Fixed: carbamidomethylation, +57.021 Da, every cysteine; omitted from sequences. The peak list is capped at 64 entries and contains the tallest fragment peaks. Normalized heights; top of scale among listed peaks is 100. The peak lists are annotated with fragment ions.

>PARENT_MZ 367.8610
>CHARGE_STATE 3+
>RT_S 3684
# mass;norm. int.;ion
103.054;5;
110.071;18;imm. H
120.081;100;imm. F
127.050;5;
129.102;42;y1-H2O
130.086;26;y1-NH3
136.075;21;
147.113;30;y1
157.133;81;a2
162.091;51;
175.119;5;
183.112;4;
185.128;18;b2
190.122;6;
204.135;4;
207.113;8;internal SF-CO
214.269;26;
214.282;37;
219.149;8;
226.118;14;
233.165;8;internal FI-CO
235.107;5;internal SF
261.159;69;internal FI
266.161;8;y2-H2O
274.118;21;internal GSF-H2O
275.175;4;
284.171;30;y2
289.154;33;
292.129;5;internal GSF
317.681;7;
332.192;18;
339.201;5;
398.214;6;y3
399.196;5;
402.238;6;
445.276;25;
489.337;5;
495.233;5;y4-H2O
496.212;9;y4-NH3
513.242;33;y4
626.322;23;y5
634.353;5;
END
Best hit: ALGSFIDNHK (99%)
Modified residues: none
Chemical formula: C49H76N14O15
Calculated monoisotopic mass: 1100.5615 Da
Error: -0.3 ppm
Bonds covered: 6 of 9
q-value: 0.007

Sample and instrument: Organism of origin: Nautilia sp. PV-1. The sample: strain: PV-1; material: cells; genome: NZ_CP026530. Enzyme used for proteolysis: trypsin. Mass spectrometer used: Q Exactive HF.